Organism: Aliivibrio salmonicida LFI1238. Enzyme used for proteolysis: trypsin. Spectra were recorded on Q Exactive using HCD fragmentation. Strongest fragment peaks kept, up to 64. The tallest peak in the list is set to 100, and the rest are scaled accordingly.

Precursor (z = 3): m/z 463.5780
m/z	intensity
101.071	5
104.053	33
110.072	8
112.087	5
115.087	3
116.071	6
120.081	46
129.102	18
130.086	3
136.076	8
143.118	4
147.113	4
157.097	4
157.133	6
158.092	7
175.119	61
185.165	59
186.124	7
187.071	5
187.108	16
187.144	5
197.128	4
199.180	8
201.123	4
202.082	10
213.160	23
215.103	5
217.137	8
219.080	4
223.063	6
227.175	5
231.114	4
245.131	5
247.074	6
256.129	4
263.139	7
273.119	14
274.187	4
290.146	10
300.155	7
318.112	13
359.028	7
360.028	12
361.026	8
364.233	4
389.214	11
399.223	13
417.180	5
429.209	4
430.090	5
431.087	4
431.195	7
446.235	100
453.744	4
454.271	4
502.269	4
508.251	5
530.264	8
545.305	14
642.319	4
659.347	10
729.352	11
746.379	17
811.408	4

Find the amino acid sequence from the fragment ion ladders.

Precursor m/z 463.5780 at 3+ works out to 1387.712 Da neutral mass.

y series | from C-terminus | start H2O + H+ (19.018):
y1 175.119: +156.101 = R
y2 290.146: +115.027 = D
y3 389.214: +99.068 = V
y4 446.235: +57.021 = G
y5 545.305: +99.070 = V
y6 659.347: +114.042 = N
y7 746.379: +87.032 = S
Taking the last y ion from MH+ leaves 642.34 = an unresolved gap

b-ion ladder, read starting at the N-terminus, from a single proton (1.007):
b2 213.160: +212.153 = a gap consistent with L/I + V
b? 399.223: +186.063 = a gap consistent with W, or A + D, or E + G
b? 530.264: +131.041 = M

Between the cleavages of b 530.264 and y 746.379, by the precursor mass: 113.08 = L/I

These singly charged ions give only part of the sequence: [212.153][186.063]MLSNVGVDR. Each L may be isoleucine.

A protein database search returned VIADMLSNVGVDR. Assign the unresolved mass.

Gap 212.153 -> VI (212.152)
Gap 186.063 -> AD (186.064)
Whole peptide: calculated 1387.713 Da, measured 1387.712.

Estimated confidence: 0.99
Peak assignments: M immonium = 104.053, R-NH3 immonium = 112.087, internal VG-CO = 129.102, internal VG = 157.097, y1-NH3 = 158.092, y1 = 175.119, a2 = 185.165, internal AD = 187.071, internal VD-CO = 187.108, internal LS = 201.123, internal SN = 202.082, b2 = 213.160, internal VD = 215.103, internal ML-CO = 217.137, internal DM-CO = 219.080, internal ML = 245.131, internal DM = 247.074, y2-NH3 = 273.119, y2 = 290.146, internal IAD = 300.155, internal ADM = 318.112, y3 = 389.214, b4 = 399.223, y4-NH3 = 429.209, internal IADM = 431.195, y4 = 446.235, a5 = 502.269, b5 = 530.264, y5 = 545.305, y6-NH3 = 642.319, y6 = 659.347, y7-NH3 = 729.352, y7 = 746.379